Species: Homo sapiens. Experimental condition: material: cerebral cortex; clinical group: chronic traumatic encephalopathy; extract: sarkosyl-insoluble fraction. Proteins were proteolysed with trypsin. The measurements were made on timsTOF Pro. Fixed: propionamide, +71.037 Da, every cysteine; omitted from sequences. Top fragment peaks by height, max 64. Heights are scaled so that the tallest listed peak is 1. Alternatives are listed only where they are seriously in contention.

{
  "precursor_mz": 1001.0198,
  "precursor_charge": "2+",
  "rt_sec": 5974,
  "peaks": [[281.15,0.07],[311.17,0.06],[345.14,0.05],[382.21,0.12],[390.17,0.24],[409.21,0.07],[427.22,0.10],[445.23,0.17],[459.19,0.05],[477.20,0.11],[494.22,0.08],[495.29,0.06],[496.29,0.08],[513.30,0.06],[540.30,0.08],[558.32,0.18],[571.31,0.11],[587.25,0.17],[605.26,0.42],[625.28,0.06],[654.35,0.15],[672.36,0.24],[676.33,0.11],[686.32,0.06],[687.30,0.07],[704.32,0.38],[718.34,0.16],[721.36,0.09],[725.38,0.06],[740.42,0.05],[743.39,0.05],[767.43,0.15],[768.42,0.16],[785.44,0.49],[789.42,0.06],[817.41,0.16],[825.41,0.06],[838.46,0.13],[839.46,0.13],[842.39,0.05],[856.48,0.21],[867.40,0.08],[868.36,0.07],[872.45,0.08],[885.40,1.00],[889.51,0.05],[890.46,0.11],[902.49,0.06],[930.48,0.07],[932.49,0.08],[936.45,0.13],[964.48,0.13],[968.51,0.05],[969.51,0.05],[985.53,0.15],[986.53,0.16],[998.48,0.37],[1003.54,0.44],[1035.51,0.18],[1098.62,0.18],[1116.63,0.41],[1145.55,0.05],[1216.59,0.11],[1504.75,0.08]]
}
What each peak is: y2 +VY (281.15), y3 +Q (409.21), y5 +ES (625.28), y7 +PY (885.40), y8 +L (998.48), y9 +F (1145.55), y10 +A (1216.59), b4 (445.23), b5 +I (558.32), b6 +N (672.36), b7 +I (785.44), b8 +A (856.48), b9 +F (1003.54), b10 +L (1116.63), y7-NH3 (868.36), b4-H2O (427.22), b5-H2O (540.30), b6-H2O (654.35), b7-H2O (767.43), b7-NH3 (768.42), b8-H2O (838.46), b9-H2O (985.53), b10-H2O (1098.62), PYE internal (390.17), PYES internal (477.20), PYESQ internal (605.26), PYESQV internal (704.32), b8-H2O iso1 (839.46), b9-H2O iso1 (986.53)
Peptide: TLTEINIAFLPYESQVY (near certain)
Precursor error: +5.4 ppm
Backbone bonds with an ion: 10 of 16
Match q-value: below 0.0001
Organism: Homo sapiens
Neutral mass: 2000.025 Da
Cleavage: one end was not made by the enzyme
Residues the ladder does not order: T1-E4, P11-Y12, E13-S14, V16-Y17